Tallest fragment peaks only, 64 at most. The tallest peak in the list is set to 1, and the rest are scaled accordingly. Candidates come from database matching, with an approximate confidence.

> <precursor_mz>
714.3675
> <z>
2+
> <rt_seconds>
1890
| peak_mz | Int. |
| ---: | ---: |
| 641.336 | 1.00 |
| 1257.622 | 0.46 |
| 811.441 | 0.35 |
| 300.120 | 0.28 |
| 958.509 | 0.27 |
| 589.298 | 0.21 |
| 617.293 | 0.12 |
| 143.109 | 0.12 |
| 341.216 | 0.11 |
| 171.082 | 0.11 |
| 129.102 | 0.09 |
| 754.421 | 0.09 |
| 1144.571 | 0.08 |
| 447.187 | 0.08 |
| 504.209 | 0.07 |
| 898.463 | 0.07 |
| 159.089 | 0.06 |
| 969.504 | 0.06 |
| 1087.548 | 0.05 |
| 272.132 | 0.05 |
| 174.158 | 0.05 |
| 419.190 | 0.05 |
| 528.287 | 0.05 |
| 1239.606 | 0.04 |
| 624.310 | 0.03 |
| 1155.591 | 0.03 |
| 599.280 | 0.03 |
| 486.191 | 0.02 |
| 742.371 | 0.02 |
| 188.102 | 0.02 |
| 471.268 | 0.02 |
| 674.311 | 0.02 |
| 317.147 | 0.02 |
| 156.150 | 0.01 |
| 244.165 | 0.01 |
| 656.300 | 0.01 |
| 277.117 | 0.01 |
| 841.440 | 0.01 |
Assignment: GIP(+15.99)GEFGLP(+15.99)GPAGAR 90%
Calculated mass: 1426.7205 Da
Explained intensity: 78%
Cleavages seen: 9 of 14
Neutral mass: 1426.720 Da
Residues whose order the peaks leave open: G1-I2, P11-R15
What each peak is: y7 at 641.336 | y13 at 1257.622 | y9 at 811.441 | internal-P(+15.99)GE at 300.120 | y10 at 958.509 | a6 at 589.298 | b6 at 617.293 | y8 at 754.421 | y12 at 1144.571 | internal-P(+15.99)GEF at 447.187 | internal-P(+15.99)GEFG at 504.209 | y11 at 1087.548 | y6 at 528.287 | y13-H2O at 1239.606 | y7-NH3 at 624.310 | b6-H2O at 599.280 | y5 at 471.268 | b7 at 674.311 | b7-H2O at 656.300 | internal-EF at 277.117

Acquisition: enzyme=trypsin.